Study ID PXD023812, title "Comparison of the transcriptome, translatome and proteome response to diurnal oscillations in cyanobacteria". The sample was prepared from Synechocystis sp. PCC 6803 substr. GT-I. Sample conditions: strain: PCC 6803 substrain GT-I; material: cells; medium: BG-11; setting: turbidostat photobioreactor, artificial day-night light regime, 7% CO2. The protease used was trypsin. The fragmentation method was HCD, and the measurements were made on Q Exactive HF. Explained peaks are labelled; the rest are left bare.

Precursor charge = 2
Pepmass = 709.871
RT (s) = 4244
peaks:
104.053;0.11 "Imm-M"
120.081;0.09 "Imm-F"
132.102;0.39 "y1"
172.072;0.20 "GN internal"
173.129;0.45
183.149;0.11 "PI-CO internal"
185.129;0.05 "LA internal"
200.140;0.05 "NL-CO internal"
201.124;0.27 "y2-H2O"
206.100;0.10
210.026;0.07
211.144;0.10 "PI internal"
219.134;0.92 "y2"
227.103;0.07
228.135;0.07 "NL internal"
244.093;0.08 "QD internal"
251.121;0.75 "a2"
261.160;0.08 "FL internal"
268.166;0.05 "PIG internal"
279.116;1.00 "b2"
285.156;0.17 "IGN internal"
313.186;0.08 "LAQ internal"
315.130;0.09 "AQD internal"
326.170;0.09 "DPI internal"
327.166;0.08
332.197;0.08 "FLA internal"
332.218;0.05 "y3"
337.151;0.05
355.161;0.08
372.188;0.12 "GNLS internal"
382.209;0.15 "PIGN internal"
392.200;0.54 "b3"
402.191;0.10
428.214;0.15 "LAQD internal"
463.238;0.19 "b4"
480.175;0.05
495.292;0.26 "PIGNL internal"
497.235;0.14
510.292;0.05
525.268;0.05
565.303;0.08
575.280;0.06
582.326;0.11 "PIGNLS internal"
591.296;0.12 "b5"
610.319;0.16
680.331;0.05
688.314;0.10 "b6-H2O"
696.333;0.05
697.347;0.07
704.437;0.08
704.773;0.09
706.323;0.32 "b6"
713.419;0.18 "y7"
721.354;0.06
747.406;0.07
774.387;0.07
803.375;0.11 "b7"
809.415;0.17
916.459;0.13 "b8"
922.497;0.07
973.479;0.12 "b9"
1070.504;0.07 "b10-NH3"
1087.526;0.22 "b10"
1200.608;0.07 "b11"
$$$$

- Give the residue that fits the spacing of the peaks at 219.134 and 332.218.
  For a gap of 113.084, the match is leucine or isoleucine (L/I), with residue mass 113.084.

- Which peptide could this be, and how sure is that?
  * MFLAQDPIGNLSI, probability 0.99

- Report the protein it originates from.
  Slr0689 protein (slr0689, P72961), residues 386 to 398.

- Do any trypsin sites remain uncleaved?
  No.